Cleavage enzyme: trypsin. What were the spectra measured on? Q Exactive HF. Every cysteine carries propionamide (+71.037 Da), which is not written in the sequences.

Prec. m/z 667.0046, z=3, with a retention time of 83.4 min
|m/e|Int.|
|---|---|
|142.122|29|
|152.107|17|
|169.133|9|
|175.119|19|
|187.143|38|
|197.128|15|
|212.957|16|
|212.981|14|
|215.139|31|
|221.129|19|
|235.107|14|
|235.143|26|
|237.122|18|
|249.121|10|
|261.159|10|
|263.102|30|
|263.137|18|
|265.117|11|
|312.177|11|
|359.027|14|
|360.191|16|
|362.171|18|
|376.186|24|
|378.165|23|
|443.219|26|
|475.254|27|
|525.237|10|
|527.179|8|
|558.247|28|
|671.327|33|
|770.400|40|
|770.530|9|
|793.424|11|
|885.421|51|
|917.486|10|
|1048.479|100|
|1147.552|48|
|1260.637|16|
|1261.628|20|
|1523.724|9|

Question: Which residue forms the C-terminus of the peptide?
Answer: Arginine, R.

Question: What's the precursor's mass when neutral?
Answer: Applying (m/z − 1.00728) × 3 yields 1997.992 Da.

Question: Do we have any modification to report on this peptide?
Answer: None.

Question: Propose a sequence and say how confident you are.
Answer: LTYVDFLVYDVLDMHR (prob. 99%)

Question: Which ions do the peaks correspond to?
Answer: 175.119 [y1], 312.177 [y2], 443.219 [y3], 558.247 [y4], 671.327 [y5], 770.400 [y6], 885.421 [y7], 1048.479 [y8], 1147.552 [y9], 1260.637 [y10], 215.139 [b2], 197.128 [b2-H2O], 360.191 [b3-H2O], 187.143 [a2], 235.107 [int DF-CO], 235.143 [int YV-CO], 237.122 [int TY-CO], 261.159 [int FL], 263.102 [int DF], 263.137 [int YV], 265.117 [int TY], 362.171 [int VDF], 376.186 [int DFL], 378.165 [int YVD], 475.254 [int VDFL]

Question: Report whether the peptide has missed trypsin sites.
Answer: No missed sites.